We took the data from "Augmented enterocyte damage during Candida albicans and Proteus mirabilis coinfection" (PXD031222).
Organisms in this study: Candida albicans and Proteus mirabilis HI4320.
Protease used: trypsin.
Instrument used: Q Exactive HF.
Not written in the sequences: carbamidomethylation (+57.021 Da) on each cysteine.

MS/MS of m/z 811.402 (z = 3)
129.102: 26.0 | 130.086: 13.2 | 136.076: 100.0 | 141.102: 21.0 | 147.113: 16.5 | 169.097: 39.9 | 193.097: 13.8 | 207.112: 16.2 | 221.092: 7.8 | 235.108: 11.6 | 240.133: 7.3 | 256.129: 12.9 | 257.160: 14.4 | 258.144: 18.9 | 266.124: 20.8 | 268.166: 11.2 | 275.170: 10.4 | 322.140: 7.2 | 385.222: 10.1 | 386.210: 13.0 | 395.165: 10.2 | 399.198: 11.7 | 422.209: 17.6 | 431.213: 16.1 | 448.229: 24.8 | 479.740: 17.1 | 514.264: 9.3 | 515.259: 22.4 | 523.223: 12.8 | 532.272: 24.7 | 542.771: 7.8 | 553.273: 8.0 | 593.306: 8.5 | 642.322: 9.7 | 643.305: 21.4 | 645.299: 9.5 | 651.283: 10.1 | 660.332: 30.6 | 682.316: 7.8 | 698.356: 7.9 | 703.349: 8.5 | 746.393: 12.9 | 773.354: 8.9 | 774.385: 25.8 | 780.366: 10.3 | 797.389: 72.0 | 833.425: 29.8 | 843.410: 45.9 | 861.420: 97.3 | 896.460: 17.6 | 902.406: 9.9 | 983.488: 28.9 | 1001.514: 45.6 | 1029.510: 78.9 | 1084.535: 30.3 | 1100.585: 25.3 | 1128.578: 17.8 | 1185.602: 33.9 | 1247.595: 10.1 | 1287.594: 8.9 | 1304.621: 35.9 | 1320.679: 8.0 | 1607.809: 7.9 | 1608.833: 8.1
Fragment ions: 129.102 is y1-H2O, 130.086 is y1-NH3, 136.076 is immonium Y, 141.102 is int. PA-CO, 147.113 is y1, 169.097 is int. PA, 193.097 is int. GY-CO, 207.112 is a2, 221.092 is int. GY, 235.108 is b2, 256.129 is int. PAS, 257.160 is y2-H2O, 258.144 is y2-NH3, 266.124 is int. HQ, 268.166 is int. PAV, 275.170 is y2, 322.140 is int. GYT, 395.165 is int. HQE, 399.198 is y6++, 422.209 is b9-H2O++, 431.213 is b9++, 448.229 is b4, 479.740 is b10++, 514.264 is y4-H2O, 515.259 is b11++, 523.223 is int. HQEQ, 532.272 is y4, 542.771 is y9++, 593.306 is b13++, 642.322 is y5-H2O, 643.305 is y5-NH3, 660.332 is y5, 703.349 is b7, 746.393 is a8, 774.385 is b8, 780.366 is y6-NH3, 797.389 is y6, 833.425 is a9, 843.410 is b9-H2O, 861.420 is b9, 896.460 is y7, 983.488 is y8, 1001.514 is a11, 1029.510 is b11, 1084.535 is y9, 1100.585 is a12, 1128.578 is b12, 1185.602 is b13, 1247.595 is y10, 1287.594 is y11-NH3, 1304.621 is y11
Peptide: YAGRPASASPAVGYTSVHQEQQK
P(correct): 99%
Molecular formula: C105H162N32O35
Calculated mass: 2431.1880 Da
Matched intensity: 91%
Backbone bonds with an ion: 17 of 22
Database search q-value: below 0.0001
Species: Proteus mirabilis
Stretches of unproven order: Y1-A2, G3-R4, P5-S7, E20-Q21